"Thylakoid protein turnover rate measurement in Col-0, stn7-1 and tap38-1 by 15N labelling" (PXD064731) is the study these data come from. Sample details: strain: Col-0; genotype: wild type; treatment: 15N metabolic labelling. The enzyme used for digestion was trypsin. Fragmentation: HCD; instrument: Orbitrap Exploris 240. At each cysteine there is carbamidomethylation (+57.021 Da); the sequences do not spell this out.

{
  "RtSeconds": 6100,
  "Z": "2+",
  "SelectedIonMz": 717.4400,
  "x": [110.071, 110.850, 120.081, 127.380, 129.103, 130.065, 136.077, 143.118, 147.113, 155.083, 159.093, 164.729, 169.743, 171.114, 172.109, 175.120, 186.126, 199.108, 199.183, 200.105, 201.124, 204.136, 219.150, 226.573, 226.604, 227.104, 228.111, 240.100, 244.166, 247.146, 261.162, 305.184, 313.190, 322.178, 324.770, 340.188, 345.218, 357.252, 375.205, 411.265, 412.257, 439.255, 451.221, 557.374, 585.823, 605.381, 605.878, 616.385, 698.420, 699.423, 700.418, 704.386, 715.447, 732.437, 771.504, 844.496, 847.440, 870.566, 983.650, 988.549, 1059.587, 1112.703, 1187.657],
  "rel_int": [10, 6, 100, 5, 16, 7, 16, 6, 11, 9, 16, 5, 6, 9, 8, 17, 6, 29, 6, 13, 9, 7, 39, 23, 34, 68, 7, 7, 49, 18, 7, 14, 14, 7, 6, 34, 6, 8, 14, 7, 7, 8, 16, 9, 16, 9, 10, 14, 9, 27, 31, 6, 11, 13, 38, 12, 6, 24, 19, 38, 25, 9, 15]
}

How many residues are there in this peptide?
Its length is 13 residues.

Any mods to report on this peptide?
Yes, cyclisation to pyroglutamate on the N-terminus.

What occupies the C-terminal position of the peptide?
Lysine, K.

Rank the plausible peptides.
(pyro)-QIPELVTLSLLPK - confident

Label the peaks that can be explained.
y1-18 (129.103) | y1 (147.113) | y2 (244.166) | b3 (322.178) | y3 (357.252) | b4 (451.221) | y5 (557.374) | y11^2 (605.381) | y11^2 13C (605.878) | y7 (771.504) | y8 (870.566) | y9 (983.650) | y10 (1112.703)
Probable co-eluting peptide: FVQAGSEVSALLGR/2 at m/z 717.39, with y1 (175.120) | b2 (247.146) | b3 (375.205) | y6 (616.385) | y7 (715.447) | y8 (844.496) | y10 (988.549) | y11 (1059.587)